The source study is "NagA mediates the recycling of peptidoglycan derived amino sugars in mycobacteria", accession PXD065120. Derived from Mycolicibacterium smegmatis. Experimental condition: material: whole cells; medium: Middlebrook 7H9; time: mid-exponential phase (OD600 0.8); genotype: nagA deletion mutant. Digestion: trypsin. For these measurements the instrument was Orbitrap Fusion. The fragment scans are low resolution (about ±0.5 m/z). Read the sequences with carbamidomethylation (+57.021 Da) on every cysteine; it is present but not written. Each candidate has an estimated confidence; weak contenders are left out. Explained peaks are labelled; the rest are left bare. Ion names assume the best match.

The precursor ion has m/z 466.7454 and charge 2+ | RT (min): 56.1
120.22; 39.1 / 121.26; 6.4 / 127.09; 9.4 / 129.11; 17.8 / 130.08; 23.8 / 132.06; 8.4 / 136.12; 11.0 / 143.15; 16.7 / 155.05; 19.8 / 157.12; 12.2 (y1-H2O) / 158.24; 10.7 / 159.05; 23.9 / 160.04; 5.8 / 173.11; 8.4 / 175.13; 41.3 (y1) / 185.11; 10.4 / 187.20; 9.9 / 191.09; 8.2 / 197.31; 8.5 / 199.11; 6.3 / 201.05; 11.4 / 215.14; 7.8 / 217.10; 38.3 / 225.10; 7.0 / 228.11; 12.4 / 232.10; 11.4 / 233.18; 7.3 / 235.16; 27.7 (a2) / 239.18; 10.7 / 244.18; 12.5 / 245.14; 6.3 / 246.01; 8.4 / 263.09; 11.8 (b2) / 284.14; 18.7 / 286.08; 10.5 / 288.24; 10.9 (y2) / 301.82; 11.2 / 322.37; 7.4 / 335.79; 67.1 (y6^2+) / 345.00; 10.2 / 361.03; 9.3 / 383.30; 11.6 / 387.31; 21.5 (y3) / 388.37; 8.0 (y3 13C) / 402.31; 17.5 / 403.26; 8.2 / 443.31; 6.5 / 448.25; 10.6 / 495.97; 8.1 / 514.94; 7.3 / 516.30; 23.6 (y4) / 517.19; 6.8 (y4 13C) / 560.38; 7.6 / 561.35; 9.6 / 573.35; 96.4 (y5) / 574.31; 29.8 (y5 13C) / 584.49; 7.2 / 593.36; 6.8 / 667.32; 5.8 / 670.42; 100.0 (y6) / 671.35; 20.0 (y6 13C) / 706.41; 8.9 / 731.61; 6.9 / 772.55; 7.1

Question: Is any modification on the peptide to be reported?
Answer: No.

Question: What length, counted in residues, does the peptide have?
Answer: The peptide is 8 residues long.

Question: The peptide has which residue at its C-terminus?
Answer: Residue: arginine (R).

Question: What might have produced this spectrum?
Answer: FDPGEVLR - confident

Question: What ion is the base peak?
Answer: What appears at m/z 670.42 is y6, namely the last 6 residues (PGEVLR), charge 1+.